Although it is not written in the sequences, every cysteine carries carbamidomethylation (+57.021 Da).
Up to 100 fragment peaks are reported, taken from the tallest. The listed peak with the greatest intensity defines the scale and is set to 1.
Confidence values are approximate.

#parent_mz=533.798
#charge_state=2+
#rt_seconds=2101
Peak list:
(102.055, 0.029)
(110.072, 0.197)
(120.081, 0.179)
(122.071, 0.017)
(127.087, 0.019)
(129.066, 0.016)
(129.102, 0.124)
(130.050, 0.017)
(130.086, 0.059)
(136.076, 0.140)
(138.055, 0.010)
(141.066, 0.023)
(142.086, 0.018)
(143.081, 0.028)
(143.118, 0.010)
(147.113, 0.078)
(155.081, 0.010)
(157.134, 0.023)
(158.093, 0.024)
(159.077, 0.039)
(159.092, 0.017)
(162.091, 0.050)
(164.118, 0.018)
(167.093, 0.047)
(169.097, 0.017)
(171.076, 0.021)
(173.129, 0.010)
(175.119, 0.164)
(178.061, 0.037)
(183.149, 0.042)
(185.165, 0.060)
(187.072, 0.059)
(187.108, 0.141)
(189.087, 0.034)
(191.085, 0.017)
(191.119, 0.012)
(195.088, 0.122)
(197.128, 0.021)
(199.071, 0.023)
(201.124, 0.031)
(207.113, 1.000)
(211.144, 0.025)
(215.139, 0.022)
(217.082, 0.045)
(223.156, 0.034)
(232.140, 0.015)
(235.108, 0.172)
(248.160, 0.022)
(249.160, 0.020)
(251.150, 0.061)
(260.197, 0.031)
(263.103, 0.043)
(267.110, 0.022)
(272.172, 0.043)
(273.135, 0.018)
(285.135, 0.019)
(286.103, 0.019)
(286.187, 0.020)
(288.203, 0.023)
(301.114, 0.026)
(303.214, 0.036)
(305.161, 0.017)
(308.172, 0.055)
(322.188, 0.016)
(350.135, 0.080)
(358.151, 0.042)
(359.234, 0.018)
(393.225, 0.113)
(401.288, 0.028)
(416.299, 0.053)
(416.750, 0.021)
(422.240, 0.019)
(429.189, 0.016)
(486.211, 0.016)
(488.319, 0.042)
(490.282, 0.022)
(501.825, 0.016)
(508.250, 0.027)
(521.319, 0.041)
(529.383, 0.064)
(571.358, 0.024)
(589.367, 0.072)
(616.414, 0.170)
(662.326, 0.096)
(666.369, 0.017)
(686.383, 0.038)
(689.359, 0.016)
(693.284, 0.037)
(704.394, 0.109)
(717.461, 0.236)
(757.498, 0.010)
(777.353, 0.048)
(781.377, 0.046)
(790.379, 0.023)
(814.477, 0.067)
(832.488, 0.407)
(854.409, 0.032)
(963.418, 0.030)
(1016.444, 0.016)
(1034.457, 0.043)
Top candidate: SFDTSLIRK
Match confidence: 99%
Runners-up: none in contention
Formula: C47H79N13O15; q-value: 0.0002; Protein: Renin receptor (ATP6AP2, O75787); Protein positions: 268-276; Protein's organism: Homo sapiens; Observed mass: 1065.581 Da; Residues whose order the peaks leave open: none
Interpreted peaks: a2 = 207.113, y7 = 832.488, y6 = 717.461, F immonium = 120.081, b2 = 235.108, y5 = 616.414, y1-H2O = 129.102, b3 = 350.135, y1 = 147.113, y7-H2O = 814.477, y4 = 529.383, y1-NH3 = 130.086, y3 = 416.299, int(DT) = 217.082, int(FD) = 263.103, y2 = 303.214, int(TS) = 189.087, int(SL) = 201.124, int(DT-H2O) = 199.071, y8^2+ = 490.282, int(TS-H2O) = 171.076, y7^2+ = 416.750, y2-NH3 = 286.187, y6^2+ = 359.234, int(SL-CO) = 173.129

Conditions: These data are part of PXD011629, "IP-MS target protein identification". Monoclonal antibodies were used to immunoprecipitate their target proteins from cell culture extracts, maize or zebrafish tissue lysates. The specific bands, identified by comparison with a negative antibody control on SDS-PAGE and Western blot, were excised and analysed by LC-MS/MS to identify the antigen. Conditions of this sample: material: SDS-PAGE gel band of immunoprecipitate; treatment: immunoprecipitation with monoclonal antibody; extract: antibody pull-down, in-gel digest. The digest was prepared with trypsin. Fragmentation was carried out by HCD.